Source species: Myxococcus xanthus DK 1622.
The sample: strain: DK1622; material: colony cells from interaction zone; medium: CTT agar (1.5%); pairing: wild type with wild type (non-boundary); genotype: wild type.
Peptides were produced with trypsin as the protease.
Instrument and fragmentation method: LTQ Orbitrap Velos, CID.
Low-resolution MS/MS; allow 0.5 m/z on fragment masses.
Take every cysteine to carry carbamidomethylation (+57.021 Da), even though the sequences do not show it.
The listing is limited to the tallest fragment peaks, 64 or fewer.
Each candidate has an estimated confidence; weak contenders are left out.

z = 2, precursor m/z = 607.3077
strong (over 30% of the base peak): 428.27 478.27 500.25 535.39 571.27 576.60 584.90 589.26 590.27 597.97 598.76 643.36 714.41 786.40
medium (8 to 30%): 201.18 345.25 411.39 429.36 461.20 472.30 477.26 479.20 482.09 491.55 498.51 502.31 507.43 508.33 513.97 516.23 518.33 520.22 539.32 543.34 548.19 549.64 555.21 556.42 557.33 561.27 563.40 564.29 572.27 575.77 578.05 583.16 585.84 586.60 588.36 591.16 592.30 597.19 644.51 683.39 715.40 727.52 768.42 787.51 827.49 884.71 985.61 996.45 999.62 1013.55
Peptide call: AEEGLASQPPSK
Chance of being right: 99%
Molecular formula: C51H84N14O20 | Error: +1.8 ppm | Explained intensity: 39% | Bond coverage: 6 of 11 | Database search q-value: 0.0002 | Protein: Long-chain-fatty-acid--CoA ligase (MXAN_3518, Q1D6L1) | Residues: 294-305 | Organism: Myxococcus xanthus | Measured neutral mass: 1212.601 Da
Peak labels: b2 (201.18) | y4 (428.27) | y4 M+1 (429.36) | a5 (472.30) | b5 (500.25) | y10²⁺ (507.43) | y5-NH3 (539.32) | a6 (543.34) | y5 (556.42) | y5 M+1 (557.33) | b6 (571.27) | precursor-H2O²⁺ (597.97) | y6 (643.36) | y6 M+1 (644.51) | y7 (714.41) | y7 M+1 (715.40) | b8-H2O (768.42) | b8 (786.40) | b8 M+1 (787.51) | y8 (827.49) | y10 (1013.55)